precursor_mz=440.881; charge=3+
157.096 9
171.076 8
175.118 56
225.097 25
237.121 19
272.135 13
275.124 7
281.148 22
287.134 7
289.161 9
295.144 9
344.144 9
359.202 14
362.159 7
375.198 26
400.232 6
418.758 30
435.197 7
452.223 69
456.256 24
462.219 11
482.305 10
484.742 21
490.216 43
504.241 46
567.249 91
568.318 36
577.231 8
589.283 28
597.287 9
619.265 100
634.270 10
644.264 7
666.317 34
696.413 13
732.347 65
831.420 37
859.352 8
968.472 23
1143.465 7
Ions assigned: 175.118 -> y1, 375.198 -> y3, 504.241 -> y4, 619.265 -> y5, 732.347 -> y6, 831.420 -> y7, 968.472 -> y8, 484.742 -> y8^2, 490.216 -> b5, 589.283 -> b6, 295.144 -> b6^2, 287.134 -> y2-NH3, 462.219 -> a5, 225.097 -> internal SH, 275.124 -> internal HH, 344.144 -> internal SHH-H2O, 362.159 -> internal SHH
Candidate sequences:
1) GASHHVLDEAER | secure, 99%
Modified residues: none
Calculated mass: 1319.6218 Da
Matched intensity: 53%
Cleavages seen: 7 of 11
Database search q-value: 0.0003
From protein: T-complex protein 1 subunit beta (CCT2, Q940P8)
Location: 372-383
Protein's organism: Arabidopsis thaliana
Measured neutral mass: 1319.621 Da

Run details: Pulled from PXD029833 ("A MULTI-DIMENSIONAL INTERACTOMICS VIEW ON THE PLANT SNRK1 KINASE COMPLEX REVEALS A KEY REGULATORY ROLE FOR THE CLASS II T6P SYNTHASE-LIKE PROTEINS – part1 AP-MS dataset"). Sample origin: Arabidopsis thaliana. Enzymatic digestion was performed using trypsin.